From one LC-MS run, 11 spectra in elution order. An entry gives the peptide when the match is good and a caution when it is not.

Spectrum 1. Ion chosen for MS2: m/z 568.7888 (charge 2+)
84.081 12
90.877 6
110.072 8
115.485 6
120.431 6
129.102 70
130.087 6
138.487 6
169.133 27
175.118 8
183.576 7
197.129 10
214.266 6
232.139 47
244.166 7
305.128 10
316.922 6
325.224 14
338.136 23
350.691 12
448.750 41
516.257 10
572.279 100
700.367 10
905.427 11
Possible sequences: {"[Gln->pyro-Glu]-QEPVKPQDGR": 0.90}
Calculated monoisotopic mass: 1135.5622 Da
From protein: Ras-like GTP-binding protein Rho1 (PSYICH_LOCUS2290, A0A9P0CNA3)
Peak labels: 84.081 immonium K-NH3; 169.133 int. PV-CO; 175.118 y(1); 197.129 int. PV; 232.139 y(2); 325.224 int. PVK; 338.136 b(3); 350.691 y(6)²⁺; 448.750 y(8)²⁺; 572.279 y(5); 700.367 y(6); 905.427 b(8)

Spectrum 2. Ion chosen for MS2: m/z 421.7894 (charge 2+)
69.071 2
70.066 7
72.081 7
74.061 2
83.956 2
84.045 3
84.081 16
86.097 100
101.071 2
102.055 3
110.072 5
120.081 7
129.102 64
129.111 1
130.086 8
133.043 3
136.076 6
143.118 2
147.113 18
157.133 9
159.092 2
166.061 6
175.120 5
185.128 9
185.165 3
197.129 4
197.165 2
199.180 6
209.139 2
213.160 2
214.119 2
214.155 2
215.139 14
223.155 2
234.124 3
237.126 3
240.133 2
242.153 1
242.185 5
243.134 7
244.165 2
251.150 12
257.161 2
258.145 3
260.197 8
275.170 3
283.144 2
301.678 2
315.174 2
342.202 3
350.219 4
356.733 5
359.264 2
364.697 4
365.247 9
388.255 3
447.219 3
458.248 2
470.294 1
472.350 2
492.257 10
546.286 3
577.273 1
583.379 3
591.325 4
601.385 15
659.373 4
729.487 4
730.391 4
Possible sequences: {"IKELVLK": 0.80, "IKIEVIK": 0.10}
Peak labels (top candidate): 72.081 immonium V; 84.045 immonium E-H2O; 84.081 immonium K-NH3; 86.097 immonium L/I; 102.055 immonium E; 129.102 y(1)-H2O; 130.086 y(1)-NH3; 147.113 y(1); 242.185 b(2); 260.197 y(2); 342.202 int. ELV; 356.733 y(6)-NH3²⁺; 359.264 y(3); 365.247 y(6)²⁺; 470.294 int. KELV; 472.350 y(4); 583.379 b(5); 601.385 y(5); 729.487 y(6)

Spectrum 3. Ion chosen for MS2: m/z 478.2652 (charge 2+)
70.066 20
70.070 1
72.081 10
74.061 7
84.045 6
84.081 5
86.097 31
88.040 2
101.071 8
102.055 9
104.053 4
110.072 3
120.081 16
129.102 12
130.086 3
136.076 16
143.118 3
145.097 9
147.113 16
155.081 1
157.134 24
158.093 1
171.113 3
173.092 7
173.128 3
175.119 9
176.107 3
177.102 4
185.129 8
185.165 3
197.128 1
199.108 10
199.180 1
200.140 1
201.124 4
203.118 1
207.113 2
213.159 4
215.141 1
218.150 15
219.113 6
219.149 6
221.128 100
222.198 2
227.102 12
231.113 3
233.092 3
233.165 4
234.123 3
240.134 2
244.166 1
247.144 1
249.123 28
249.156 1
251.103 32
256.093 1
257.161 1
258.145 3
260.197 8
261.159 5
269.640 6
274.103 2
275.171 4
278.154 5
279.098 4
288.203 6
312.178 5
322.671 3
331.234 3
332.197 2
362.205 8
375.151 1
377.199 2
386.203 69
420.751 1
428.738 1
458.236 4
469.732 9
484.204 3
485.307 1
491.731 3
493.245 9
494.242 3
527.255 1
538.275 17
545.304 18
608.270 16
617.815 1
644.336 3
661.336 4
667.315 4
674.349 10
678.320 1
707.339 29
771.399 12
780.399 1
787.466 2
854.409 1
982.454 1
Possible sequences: {"ALPEGAEIR": 0.70}
Peak labels: 70.066 immonium P; 84.045 immonium E-H2O; 86.097 immonium L/I; 102.055 immonium E; 157.134 a(2); 158.093 y(1)-NH3; 175.119 y(1); 185.129 b(2); 288.203 y(2); 377.199 y(7)-H2O²⁺; 386.203 y(7)²⁺; 484.204 int. PEGAE; 545.304 y(5); 674.349 y(6); 771.399 y(7)
Apparently also in the isolation window: TFVDMSQK/2 at m/z 478.23, with 147.113 y(1); 249.123 b(2); 275.171 y(2); 362.205 y(3); 493.245 y(4); 608.270 y(5); 707.339 y(6); 854.409 y(7)

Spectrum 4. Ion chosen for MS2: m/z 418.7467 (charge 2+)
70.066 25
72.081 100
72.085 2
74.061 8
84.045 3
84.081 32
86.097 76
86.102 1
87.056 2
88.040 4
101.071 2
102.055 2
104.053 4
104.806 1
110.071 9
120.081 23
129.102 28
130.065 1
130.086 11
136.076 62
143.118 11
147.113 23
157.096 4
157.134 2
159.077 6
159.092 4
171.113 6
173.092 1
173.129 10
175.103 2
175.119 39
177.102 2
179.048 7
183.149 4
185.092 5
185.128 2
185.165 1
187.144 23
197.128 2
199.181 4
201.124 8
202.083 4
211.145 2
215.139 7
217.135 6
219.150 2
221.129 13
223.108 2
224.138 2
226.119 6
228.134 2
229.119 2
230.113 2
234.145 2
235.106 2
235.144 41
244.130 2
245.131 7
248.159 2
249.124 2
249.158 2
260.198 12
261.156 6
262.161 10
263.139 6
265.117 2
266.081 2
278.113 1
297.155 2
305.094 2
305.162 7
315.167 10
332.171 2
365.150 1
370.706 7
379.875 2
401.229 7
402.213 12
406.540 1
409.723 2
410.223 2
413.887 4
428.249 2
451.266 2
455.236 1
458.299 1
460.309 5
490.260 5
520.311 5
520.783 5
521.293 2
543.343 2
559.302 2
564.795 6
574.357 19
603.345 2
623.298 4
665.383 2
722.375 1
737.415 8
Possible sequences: {"VYNSLLK": 0.75}
Peak labels: 72.081 immonium V; 84.081 immonium K-NH3; 86.097 immonium L/I; 87.056 immonium N; 129.102 y(1)-H2O; 130.086 y(1)-NH3; 136.076 immonium Y; 147.113 y(1); 173.129 int. SL-CO; 201.124 int. SL; 202.083 int. NS; 235.144 a(2); 245.131 b(2)-H2O; 260.198 y(2); 263.139 b(2); 278.113 int. YN; 297.155 int. NSL-H2O; 315.167 int. NSL; 428.249 int. NSLL; 460.309 y(4); 574.357 y(5); 737.415 y(6)

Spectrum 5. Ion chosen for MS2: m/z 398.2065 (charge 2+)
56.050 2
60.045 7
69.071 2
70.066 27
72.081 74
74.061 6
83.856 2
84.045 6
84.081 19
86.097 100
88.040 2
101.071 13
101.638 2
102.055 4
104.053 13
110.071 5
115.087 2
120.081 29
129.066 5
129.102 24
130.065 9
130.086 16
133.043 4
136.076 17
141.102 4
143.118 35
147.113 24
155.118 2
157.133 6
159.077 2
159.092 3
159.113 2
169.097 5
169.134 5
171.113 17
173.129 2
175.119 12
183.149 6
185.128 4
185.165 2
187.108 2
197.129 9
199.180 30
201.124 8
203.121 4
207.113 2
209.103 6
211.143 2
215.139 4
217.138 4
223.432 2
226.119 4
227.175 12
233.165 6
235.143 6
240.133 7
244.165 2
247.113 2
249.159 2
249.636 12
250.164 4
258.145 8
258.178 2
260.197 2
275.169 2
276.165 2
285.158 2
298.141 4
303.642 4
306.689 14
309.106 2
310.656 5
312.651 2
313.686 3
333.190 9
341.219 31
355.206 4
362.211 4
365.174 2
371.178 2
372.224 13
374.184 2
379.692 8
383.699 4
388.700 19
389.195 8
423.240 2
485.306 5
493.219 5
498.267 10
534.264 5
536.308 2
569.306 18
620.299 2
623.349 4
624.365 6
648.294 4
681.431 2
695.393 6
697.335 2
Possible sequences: not identified

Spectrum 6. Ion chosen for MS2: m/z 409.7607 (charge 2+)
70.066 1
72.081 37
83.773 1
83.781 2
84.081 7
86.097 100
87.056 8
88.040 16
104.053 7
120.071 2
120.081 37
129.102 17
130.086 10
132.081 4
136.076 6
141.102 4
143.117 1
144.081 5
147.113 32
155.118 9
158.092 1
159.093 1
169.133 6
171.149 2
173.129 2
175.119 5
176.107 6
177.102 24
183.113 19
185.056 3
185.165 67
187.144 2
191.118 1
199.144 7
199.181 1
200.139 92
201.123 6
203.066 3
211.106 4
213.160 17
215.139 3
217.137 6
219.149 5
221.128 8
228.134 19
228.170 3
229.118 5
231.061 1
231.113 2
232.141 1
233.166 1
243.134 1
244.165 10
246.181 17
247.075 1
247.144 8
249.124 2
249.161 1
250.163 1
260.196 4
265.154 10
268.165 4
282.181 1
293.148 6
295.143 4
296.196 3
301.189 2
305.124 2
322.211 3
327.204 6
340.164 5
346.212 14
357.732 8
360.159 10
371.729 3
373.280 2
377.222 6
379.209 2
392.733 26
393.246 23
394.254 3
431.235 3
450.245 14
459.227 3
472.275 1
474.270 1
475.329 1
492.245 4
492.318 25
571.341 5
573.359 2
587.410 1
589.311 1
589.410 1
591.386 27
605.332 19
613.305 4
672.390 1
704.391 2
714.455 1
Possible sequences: {"NLVVFVK": 0.65}
Peak labels: 72.081 immonium V; 84.081 immonium K-NH3; 86.097 immonium L/I; 87.056 a(1); 120.081 immonium F; 129.102 y(1)-H2O; 130.086 y(1)-NH3; 147.113 y(1); 171.149 int. VV-CO; 185.165 int. LV-CO; 199.144 int. VV; 200.139 a(2); 211.106 b(2)-NH3; 213.160 int. LV; 219.149 int. VF-CO; 228.134 b(2); 228.170 y(2)-H2O; 246.181 y(2); 247.144 int. VF; 296.196 y(5)²⁺; 327.204 b(3); 346.212 int. VVF; 393.246 y(3); 492.318 y(4); 591.386 y(5)

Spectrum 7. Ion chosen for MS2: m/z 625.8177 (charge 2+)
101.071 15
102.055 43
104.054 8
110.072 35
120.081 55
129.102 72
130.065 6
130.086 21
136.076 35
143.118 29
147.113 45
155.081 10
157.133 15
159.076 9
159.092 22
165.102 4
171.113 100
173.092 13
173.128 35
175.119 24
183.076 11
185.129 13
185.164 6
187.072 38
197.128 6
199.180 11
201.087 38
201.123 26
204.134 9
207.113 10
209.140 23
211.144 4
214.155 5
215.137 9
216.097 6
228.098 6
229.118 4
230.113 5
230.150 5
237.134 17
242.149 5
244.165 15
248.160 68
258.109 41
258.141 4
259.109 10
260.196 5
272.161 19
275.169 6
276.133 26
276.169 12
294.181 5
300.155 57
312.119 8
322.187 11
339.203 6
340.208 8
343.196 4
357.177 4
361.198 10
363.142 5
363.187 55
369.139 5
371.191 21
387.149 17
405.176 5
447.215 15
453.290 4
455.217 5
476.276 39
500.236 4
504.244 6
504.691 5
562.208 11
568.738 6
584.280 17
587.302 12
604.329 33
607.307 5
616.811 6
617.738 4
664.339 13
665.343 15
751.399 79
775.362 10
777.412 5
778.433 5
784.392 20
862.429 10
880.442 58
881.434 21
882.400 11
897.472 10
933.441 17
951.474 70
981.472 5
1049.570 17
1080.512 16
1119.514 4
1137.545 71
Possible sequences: {"EQLEFEEAKK": 0.75}
Peak labels: 101.071 immonium Q; 102.055 a(1); 120.081 immonium F; 129.102 y(1)-H2O; 130.086 y(1)-NH3; 147.113 y(1); 230.113 a(2); 258.109 b(2); 343.196 a(3); 371.191 b(3); 500.236 b(4); 587.302 y(5)-NH3; 604.329 y(5); 616.811 prec-H2O²⁺; 751.399 y(6); 862.429 y(7)-H2O; 880.442 y(7)

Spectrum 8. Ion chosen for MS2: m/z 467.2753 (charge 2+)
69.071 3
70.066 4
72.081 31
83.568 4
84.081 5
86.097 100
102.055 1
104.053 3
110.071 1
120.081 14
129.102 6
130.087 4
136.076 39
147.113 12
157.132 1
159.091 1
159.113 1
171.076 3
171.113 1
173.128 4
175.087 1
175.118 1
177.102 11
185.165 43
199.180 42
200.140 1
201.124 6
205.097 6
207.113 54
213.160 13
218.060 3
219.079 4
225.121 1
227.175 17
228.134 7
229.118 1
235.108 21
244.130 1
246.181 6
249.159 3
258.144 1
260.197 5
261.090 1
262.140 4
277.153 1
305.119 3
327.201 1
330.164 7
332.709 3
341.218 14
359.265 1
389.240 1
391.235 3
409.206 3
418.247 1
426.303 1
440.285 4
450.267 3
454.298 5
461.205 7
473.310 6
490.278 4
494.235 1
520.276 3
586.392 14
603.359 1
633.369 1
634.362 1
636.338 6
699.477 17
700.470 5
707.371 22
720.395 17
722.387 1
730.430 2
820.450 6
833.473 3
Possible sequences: {"ILAGLGFDK": 0.80}
Peak labels: 84.081 immonium K-NH3; 86.097 immonium L/I; 120.081 immonium F; 129.102 y(1)-H2O; 130.087 y(1)-NH3; 147.113 y(1); 199.180 a(2); 227.175 b(2); 228.134 int. GLG; 244.130 y(2)-H2O; 262.140 y(2); 409.206 y(3); 636.338 y(6); 707.371 y(7); 820.450 y(8)
Apparently also in the isolation window: AYILNIVK/2 at m/z 467.29, with 235.108 b(2); 246.181 y(2); 359.265 y(3); 473.310 y(4); 586.392 y(5); 699.477 y(6)

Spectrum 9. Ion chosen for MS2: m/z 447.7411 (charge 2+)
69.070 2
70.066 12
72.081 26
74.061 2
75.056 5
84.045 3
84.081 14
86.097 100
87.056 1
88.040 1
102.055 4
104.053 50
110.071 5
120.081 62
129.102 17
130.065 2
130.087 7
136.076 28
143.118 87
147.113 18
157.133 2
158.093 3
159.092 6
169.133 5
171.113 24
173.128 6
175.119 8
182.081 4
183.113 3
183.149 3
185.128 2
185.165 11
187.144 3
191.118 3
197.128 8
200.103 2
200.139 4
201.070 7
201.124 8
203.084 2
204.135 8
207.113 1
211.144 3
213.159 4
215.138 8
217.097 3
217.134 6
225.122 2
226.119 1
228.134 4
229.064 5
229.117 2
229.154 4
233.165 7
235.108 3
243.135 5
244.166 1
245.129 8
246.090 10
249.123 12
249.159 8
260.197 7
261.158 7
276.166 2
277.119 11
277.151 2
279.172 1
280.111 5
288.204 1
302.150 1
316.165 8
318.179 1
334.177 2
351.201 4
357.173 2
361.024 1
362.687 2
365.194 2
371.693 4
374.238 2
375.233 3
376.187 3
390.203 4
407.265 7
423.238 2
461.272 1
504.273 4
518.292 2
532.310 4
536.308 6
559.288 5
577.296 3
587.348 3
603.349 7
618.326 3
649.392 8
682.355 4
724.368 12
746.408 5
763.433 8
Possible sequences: {"MNLEFLK": 0.95}
Calculated monoisotopic mass: 893.4681 Da
From protein: Symplekin (PSYICH_LOCUS11577, A0A9P0D381)
Peak labels: 84.045 immonium E-H2O; 84.081 immonium K-NH3; 86.097 immonium L/I; 87.056 immonium N; 102.055 immonium E; 104.053 immonium M; 120.081 immonium F; 129.102 y(1)-H2O; 130.087 y(1)-NH3; 147.113 y(1); 229.064 b(2)-NH3; 246.090 b(2); 260.197 y(2); 390.203 int. LEF; 407.265 y(3); 518.292 y(4)-H2O; 536.308 y(4); 649.392 y(5); 746.408 y(6)-NH3; 763.433 y(6)

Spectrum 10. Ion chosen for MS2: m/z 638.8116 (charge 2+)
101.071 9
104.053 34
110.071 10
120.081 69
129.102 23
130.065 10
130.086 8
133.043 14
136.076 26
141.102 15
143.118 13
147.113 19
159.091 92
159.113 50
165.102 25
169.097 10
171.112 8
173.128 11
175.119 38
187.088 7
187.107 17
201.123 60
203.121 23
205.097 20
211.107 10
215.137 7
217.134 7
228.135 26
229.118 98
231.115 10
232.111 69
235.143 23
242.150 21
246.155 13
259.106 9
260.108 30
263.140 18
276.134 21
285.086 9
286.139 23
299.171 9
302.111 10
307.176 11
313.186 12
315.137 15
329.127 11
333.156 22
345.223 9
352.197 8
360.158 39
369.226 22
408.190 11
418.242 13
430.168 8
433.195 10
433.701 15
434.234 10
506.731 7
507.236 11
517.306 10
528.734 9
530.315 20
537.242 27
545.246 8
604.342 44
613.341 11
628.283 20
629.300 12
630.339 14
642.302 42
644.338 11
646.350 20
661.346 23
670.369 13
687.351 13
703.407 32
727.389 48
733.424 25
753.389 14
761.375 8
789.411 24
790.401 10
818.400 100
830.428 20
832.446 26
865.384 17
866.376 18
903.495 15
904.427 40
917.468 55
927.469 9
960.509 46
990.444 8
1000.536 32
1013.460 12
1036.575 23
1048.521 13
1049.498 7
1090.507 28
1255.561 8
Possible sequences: {"DLMVGDEASALR": 0.95}
Calculated monoisotopic mass: 1275.6129 Da
From protein: Actin-related protein 2 (PSYICH_LOCUS7028, A0A9P0CP64)
Peak labels: 104.053 immonium M; 175.119 y(1); 201.123 a(2); 211.107 b(2)-H2O; 229.118 b(2); 360.158 b(3); 517.306 y(5); 646.350 y(6); 761.375 y(7); 818.400 y(8); 917.468 y(9)
Apparently also in the isolation window: QRPTFGMGDSLGGPFPPR/3 at m/z 639.65, with 369.226 y(3); 613.341 y(5); 630.339 b(5); 670.369 y(6); 727.389 y(7); 990.444 b(9)

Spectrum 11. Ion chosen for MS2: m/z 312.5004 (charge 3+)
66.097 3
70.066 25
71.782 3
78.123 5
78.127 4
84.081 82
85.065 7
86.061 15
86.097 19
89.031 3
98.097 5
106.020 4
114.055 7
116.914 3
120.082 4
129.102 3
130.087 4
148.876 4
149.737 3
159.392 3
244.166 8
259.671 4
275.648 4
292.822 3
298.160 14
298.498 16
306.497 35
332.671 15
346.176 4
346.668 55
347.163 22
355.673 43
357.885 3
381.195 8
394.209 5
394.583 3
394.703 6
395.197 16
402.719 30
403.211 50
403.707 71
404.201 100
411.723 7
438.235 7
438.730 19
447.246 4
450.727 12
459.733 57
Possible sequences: no peptide assigned

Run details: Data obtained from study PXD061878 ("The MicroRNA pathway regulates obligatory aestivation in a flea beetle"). The sample was obtained from Psylliodes chrysocephalus. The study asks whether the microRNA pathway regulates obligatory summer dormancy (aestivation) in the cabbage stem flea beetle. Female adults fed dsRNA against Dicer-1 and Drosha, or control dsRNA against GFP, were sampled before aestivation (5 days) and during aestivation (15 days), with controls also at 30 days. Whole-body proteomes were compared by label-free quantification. Recorded for this sample: material: whole body, adult females (pool of 4). Proteolysis was carried out with trypsin. Precursors were fragmented using HCD; instrument: Q Exactive.